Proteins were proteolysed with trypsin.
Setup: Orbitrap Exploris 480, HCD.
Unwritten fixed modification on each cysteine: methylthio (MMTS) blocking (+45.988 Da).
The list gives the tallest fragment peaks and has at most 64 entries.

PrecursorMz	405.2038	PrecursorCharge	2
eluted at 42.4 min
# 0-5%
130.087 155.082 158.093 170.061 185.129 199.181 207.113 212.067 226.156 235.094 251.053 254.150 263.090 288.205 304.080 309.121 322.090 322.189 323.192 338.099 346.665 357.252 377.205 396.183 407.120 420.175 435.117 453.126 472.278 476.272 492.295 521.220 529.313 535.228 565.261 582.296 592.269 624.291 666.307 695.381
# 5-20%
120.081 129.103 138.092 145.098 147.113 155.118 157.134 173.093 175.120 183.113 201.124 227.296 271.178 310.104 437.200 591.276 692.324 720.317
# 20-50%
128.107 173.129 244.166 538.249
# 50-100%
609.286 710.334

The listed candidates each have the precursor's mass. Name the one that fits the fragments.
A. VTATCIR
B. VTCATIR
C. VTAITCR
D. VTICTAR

Which one? A, VTATCIR. Matched b and y ions by option: 7 for A, 5 for B, 5 for C and 4 for D.

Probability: 99%
Fragment ions:
145.10  int TA-CO
155.08  int TA-H2O
158.09  y_1-NH3
173.09  int TA
173.13  a_2
175.12  y_1
183.11  b_2-H2O
201.12  b_2
235.09  int CI-CO
244.17  a_3
251.05  int TC
254.15  b_3-H2O
263.09  int CI
271.18  y_2-NH3
288.21  y_2
304.08  int ATC-H2O
322.09  int ATC
346.67  y_6-H2O++
420.18  y_3-NH3
437.20  y_3
521.22  y_4-NH3
538.25  y_4
591.28  y_5-H2O
609.29  y_5
692.32  y_6-H2O
710.33  y_6